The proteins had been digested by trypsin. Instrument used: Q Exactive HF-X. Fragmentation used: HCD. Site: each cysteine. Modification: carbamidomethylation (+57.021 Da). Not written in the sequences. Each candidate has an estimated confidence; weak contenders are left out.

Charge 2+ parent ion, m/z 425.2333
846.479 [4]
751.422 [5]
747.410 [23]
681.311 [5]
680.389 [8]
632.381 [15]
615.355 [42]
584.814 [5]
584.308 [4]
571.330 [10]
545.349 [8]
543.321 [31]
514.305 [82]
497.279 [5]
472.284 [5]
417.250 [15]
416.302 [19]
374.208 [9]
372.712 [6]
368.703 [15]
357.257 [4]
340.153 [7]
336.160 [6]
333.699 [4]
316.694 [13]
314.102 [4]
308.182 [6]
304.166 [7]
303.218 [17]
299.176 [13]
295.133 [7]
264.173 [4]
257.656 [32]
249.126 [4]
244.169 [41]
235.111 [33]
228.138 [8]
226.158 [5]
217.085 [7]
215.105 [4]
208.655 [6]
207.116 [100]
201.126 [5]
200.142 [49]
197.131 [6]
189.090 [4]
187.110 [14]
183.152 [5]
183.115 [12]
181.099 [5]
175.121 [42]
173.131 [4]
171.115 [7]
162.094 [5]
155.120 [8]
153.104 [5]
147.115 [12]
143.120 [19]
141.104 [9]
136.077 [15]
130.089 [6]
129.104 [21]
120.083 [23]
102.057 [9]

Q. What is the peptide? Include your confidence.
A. SFTPIER, 98%

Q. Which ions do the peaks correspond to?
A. 207.116 (a2), 514.305 (y4), 615.355 (y5), 175.121 (y1), 235.111 (b2), 257.656 (y4 2+), 120.083 (Imm-F), 417.250 (y3), 299.176 (y5-H2O 2+), 102.057 (Imm-E), 304.166 (y2), 336.160 (b3), 372.712 (y6-H2O 2+), 308.182 (y5 2+), 497.279 (y4-NH3), 249.126 (internal FT)

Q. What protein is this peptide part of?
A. DUF2129 domain-containing protein (ylbG, A0A1D2LWF4, Brochothrix thermosphacta), residues 2 to 8.

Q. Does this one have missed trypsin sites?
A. Count: 0.